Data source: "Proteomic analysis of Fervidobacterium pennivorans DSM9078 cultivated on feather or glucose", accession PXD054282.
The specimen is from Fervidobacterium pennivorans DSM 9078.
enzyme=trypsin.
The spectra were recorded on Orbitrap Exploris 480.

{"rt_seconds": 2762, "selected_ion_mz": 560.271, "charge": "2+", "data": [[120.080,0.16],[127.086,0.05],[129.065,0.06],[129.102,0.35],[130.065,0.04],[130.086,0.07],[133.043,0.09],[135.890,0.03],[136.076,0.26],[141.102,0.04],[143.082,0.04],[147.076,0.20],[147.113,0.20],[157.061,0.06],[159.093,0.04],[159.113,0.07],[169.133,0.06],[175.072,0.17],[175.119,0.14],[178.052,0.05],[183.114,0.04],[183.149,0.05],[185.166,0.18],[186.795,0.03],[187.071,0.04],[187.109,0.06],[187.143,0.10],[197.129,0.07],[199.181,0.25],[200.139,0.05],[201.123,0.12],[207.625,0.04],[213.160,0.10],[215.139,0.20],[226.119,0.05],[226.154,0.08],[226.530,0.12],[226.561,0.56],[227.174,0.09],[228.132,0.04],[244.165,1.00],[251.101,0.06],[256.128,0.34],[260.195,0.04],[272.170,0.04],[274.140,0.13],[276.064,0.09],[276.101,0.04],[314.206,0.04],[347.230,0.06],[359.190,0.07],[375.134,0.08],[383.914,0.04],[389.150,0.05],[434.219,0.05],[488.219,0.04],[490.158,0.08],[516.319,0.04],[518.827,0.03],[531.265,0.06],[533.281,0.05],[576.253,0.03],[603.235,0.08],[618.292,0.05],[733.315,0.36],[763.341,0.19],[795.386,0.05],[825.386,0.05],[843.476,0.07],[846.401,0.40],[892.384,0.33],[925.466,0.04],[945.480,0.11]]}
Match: SSVLDC[Carbamidomethyl]VDPK
Match confidence: firm, 99%
PTMs: carbamidomethylation on C6 | Calculated monoisotopic mass: 1118.5278 Da | Explained intensity: 46% | Bond coverage: 7 of 9 | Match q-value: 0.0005 | From protein: Glucose-6-phosphate isomerase (pgi, H9UDI4) | Position in protein: 120-129 | Organism: Fervidobacterium pennivorans | Neutral mass: 1118.527 Da | Stretches of unproven order: C6-V7
Annotation: 129.102 [y1-H2O], 130.086 [y1-NH3], 133.043 [immonium C(cam)], 147.076 [a2], 147.113 [y1], 157.061 [b2-H2O], 175.072 [b2], 226.154 [y2-H2O], 244.165 [y2], 256.128 [b3-H2O], 274.140 [b3], 359.190 [y3], 375.134 [DC[Carbamidomethyl]V internal], 389.150 [LDC[Carbamidomethyl] internal], 488.219 [VLDC[Carbamidomethyl] internal], 490.158 [DC[Carbamidomethyl]VD internal], 618.292 [y5], 733.315 [y6], 846.401 [y7], 945.480 [y8]